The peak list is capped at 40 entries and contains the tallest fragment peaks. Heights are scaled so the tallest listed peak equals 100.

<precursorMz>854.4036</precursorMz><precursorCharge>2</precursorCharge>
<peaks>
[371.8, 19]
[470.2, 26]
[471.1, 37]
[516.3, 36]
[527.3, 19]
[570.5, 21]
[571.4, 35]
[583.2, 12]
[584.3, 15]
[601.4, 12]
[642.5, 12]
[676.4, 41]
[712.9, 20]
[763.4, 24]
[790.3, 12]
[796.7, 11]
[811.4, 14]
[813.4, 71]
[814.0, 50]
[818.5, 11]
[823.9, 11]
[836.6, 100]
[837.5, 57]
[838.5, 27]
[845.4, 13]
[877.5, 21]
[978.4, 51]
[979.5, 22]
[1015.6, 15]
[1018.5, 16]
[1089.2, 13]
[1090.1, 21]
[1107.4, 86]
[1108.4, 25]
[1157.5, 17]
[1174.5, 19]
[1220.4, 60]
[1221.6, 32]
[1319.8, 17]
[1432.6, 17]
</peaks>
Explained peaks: 470.2 b(4)-H2O, 516.3 y(5), 584.3 b(5)-NH3, 601.4 b(5), 676.4 y(6), 763.4 y(7), 790.3 y(14)++, 813.4 b(7)-H2O, 845.4 precursor-H2O++, 877.5 y(8), 978.4 y(9), 979.5 y(9) iso1, 1015.6 b(9)-NH3, 1107.4 y(10), 1108.4 y(10) iso1, 1220.4 y(11), 1221.6 y(11) iso1, 1319.8 y(12), 1432.6 y(13)
Best match: QM[+15.9949]IVIETNSC[+57.0215]PSGQK
Estimated confidence: confident
PTMs: oxidation on M2 and carbamidomethylation on C10
Molecular formula: C69H118N20O26S2
Calculated monoisotopic mass: 1706.7968 Da
Backbone bonds with an ion: 10 of 14
Order not fixed by the main ion series: P11-K15

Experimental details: The sample: organism: Thraustochytrium sp; strain: ATCC 26185; material: cells; treatment: NaCl 0 g/L. Cleaved with trypsin. Ions fragmented via CID. MS2 resolution: low (0.5 m/z tolerance).